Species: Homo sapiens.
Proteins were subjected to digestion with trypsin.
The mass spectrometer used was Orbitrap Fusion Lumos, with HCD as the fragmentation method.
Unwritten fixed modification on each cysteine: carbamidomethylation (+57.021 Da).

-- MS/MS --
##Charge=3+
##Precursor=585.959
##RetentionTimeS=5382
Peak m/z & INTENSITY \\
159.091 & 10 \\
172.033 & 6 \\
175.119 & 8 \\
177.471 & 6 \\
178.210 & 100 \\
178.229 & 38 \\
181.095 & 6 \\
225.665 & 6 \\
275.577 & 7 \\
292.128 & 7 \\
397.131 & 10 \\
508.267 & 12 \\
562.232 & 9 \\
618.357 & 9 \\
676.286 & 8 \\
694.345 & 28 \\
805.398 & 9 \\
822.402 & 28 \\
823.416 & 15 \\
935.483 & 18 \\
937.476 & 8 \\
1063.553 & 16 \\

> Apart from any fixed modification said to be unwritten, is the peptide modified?
No modifications to list.

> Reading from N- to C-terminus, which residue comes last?
That is arginine (R).

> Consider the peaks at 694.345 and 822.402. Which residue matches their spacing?
Observed 128.057, residue mass 128.059, matched to glutamine (Q).

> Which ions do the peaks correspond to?
175.119  y1 +R
508.267  y3 +FW
694.345  y4 +W
822.402  y5 +Q
935.483  y6 +I
1063.553  y7 +Q
292.128  b2 +YQ
562.232  b5-H2O
676.286  b6-NH3
159.091  immonium W

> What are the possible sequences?
* YQSNSIQIQWFWR (confident)

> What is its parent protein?
E3 ubiquitin-protein ligase HUWE1 (HUWE1, Q7Z6Z7), residues 4271 to 4283.

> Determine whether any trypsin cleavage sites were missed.
No missed cleavages.

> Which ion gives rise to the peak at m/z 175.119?
The peak at m/z 175.119 is y1: the last residue (R), charge 1+.

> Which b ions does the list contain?
b2.